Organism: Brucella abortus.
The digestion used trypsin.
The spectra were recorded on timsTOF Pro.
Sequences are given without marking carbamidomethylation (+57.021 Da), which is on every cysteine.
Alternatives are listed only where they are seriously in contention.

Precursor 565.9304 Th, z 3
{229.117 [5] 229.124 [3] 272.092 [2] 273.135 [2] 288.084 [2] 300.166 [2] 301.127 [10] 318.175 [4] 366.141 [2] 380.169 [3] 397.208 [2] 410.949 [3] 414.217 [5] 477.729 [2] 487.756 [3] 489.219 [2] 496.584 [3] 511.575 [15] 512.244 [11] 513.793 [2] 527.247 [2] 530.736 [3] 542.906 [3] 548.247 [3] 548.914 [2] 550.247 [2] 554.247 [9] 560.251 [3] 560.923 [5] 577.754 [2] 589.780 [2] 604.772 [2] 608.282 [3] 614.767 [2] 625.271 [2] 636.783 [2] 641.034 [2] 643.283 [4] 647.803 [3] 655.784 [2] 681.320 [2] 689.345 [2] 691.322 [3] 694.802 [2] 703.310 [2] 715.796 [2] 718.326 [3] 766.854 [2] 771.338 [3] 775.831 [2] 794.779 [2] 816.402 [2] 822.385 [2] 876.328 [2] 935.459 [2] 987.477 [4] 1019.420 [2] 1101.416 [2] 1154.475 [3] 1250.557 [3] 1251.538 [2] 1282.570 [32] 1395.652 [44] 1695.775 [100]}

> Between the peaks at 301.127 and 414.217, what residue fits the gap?
gap=113.090; residue=leucine or isoleucine (L/I); residue mass=113.084

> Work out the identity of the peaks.
318.175 [y_3] | 577.754 [y_10^2] | 1282.570 [y_12] | 1395.652 [y_13] | 766.854 [y_14^2] | 511.575 [y_14^3] | 301.127 [b_2] | 414.217 [b_3] | 987.477 [b_9] | 718.326 [b_13^2] | 300.166 [y_3-H2O] | 604.772 [y_11-NH3^2] | 550.247 [b_10-NH3^2] | 273.135 [a_2] | 560.251 [precursor-NH3^3] | 1695.775 [precursor] | 548.247 [DREF internal]

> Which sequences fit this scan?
{"YHLGASSDREFDGNK": 0.99}